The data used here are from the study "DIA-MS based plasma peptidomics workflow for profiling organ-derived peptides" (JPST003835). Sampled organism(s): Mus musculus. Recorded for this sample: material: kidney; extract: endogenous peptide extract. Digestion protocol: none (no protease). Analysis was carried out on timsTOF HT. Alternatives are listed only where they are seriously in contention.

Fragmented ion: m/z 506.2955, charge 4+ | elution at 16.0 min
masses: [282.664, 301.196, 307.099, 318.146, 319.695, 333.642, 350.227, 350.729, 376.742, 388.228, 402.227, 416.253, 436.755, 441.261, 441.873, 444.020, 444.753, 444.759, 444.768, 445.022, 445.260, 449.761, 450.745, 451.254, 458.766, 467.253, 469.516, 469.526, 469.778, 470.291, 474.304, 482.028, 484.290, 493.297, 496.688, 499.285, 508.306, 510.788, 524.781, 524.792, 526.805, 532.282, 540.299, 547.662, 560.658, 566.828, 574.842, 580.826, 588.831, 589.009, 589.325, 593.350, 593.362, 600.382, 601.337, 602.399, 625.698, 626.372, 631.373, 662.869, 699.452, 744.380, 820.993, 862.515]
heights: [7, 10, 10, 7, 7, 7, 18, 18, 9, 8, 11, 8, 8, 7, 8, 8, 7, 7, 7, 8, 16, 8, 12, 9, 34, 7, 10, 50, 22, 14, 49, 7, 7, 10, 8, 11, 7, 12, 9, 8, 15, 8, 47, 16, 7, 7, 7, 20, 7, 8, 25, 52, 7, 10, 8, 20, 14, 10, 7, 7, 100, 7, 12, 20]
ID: FPHKRPHFLYPKSRLV - near certain, 99%
Molecular formula: C98H148N28O19 | Mass error: +2.6 ppm | Explained intensity: 42% | Species: Mus musculus | Neutral mass: 2021.153 Da
Peak assignments: y6 at 699.452, y14³⁺ at 593.350, y15⁴⁺ at 469.526, y4 at 474.304, y15⁴⁺ M+1 at 469.778, b9²⁺ at 580.826, y5 at 602.399, y7 at 862.515, y6²⁺ at 350.227, y13³⁺ at 547.662, y15³⁺ at 625.698, y13²⁺ at 820.993